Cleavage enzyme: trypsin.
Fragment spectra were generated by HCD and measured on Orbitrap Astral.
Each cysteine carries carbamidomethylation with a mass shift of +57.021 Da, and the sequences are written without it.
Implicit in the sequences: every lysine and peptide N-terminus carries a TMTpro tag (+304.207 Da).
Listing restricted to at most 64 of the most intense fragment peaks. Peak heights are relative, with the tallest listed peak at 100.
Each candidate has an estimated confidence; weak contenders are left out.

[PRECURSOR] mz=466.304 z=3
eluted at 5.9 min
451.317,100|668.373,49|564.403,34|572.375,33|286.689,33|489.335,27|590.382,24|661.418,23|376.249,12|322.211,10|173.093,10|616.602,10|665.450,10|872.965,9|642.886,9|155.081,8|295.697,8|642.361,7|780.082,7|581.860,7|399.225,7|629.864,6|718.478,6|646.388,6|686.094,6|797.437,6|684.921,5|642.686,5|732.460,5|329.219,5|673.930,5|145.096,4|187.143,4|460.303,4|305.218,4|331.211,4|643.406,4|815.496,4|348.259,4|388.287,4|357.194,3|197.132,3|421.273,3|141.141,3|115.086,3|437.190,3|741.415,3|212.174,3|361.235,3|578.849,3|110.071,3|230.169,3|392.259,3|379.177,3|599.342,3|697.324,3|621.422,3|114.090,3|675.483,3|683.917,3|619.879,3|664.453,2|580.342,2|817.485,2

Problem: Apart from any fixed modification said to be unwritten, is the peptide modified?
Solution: None to report.

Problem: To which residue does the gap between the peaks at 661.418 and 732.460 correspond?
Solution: The observed gap, 71.042, agrees with the residue mass of alanine (A), 71.037.

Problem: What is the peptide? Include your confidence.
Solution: AITAATLK
Estimated confidence: 99%

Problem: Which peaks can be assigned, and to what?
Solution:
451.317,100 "y1"|668.373,49 "unassigned"|564.403,34 "y2"|572.375,33 "b3-H2O"|286.689,33 "unassigned"|489.335,27 "b2"|590.382,24 "b3"|661.418,23 "b4"|376.249,12 "b1"|322.211,10 "unassigned"|173.093,10 "int(TA)"|616.602,10 "unassigned"|665.450,10 "y3"|872.965,9 "unassigned"|642.886,9 "unassigned"|155.081,8 "int(TA-H2O)"|295.697,8 "unassigned"|642.361,7 "unassigned"|780.082,7 "unassigned"|581.860,7 "unassigned"|399.225,7 "unassigned"|629.864,6 "unassigned"|718.478,6 "y4-H2O"|646.388,6 "unassigned"|686.094,6 "unassigned"|797.437,6 "unassigned"|684.921,5 "unassigned"|642.686,5 "unassigned"|732.460,5 "b5"|329.219,5 "unassigned"|673.930,5 "unassigned"|145.096,4 "int(TA-CO)"|187.143,4 "unassigned"|460.303,4 "p-H2O+++"|305.218,4 "unassigned"|331.211,4 "unassigned"|643.406,4 "b4-H2O"|815.496,4 "b6-H2O"|348.259,4 "a1"|388.287,4 "unassigned"|357.194,3 "unassigned"|197.132,3 "unassigned"|421.273,3 "unassigned"|141.141,3 "unassigned"|115.086,3 "unassigned"|437.190,3 "unassigned"|741.415,3 "unassigned"|212.174,3 "unassigned"|361.235,3 "unassigned"|578.849,3 "unassigned"|110.071,3 "unassigned"|230.169,3 "unassigned"|392.259,3 "unassigned"|379.177,3 "unassigned"|599.342,3 "unassigned"|697.324,3 "unassigned"|621.422,3 "unassigned"|114.090,3 "unassigned"|675.483,3 "unassigned"|683.917,3 "unassigned"|619.879,3 "unassigned"|664.453,2 "unassigned"|580.342,2 "unassigned"|817.485,2 "unassigned"

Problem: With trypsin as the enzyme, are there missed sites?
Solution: Count: 0.

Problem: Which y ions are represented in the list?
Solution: y1, y2 and y3.